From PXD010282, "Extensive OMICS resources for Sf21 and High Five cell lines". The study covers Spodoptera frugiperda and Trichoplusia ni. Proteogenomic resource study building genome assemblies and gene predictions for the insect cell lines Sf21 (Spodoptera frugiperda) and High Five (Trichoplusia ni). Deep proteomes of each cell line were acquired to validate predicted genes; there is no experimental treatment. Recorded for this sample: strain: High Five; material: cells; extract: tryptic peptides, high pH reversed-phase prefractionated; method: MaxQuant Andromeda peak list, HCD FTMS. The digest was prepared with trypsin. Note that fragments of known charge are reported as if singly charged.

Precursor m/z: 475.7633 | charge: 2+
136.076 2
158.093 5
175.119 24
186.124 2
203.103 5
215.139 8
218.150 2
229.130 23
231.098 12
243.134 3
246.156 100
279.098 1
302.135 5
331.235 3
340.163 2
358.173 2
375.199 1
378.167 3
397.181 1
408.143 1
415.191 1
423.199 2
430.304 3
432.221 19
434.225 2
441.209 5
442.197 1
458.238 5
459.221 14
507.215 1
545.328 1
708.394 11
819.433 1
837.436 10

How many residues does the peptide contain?
It has 8 residues.

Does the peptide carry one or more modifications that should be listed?
Modifications to report: none.

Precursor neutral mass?
949.512 Da, found by subtracting 1.00728 from the m/z and multiplying the difference by 2.

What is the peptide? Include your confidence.
IEYDVLAK - firm, 99%

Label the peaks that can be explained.
y6 708.39; y7 837.44; a2 215.14; b2 243.13; y4 430.30; y3 331.24; y2 218.15; Y immonium 136.08; y5 545.33; y7-H2O 819.43

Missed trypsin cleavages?
None were missed.

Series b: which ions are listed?
b2.

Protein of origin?
SFRICE_012792 (LOC118276220, A0A2H1VT37, Spodoptera frugiperda), residues 116 to 123 (other genes whose proteins hold it: 1).